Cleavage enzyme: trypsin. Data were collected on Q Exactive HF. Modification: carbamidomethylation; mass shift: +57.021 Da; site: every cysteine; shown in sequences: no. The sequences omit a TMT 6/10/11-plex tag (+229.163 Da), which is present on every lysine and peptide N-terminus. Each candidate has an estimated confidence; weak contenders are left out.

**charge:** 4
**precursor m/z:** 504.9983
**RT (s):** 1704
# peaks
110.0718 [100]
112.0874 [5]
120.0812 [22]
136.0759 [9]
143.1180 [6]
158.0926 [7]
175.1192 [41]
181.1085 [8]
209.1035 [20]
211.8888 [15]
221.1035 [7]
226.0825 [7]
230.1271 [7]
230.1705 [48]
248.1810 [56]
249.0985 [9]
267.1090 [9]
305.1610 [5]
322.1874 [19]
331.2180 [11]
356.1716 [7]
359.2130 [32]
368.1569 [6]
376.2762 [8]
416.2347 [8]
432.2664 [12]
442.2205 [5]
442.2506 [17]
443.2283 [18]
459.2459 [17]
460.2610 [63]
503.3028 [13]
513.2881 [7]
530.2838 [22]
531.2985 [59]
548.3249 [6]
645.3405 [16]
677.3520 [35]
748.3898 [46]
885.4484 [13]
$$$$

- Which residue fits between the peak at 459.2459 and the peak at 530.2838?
  gap=71.0379; residue=alanine (A); residue mass=71.0371

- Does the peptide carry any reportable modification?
  Modifications to report: none.

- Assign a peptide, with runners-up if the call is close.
  1. ETANQETEHAFAHFR 0.99

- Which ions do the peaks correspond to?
  110.0718  imm(H)
112.0874  imm(R-NH3)
120.0812  imm(F)
158.0926  y1-NH3
175.1192  y1
181.1085  int(HA-CO)
209.1035  int(HA)
230.1271  y3^2+
230.1705  tag ion
249.0985  int(EH-H2O)
267.1090  int(EH)
305.1610  y2-NH3
322.1874  y2
331.2180  a1
356.1716  int(HAF)
359.2130  b1
368.1569  int(TEH)
432.2664  a2
442.2205  y3-NH3
442.2506  b2-H2O
443.2283  y7^2+
459.2459  y3
460.2610  b2
503.3028  a3
513.2881  b3-H2O
530.2838  y4
531.2985  b3
645.3405  b4
677.3520  y5
748.3898  y6
885.4484  y7

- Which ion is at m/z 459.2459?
  The peak at m/z 459.2459 belongs to y3, i.e. the last 3 residues (HFR), charge 1+.

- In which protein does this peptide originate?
  Rubrerythrin (Synpcc7942_1649, Q31MP0), residues 47 to 61.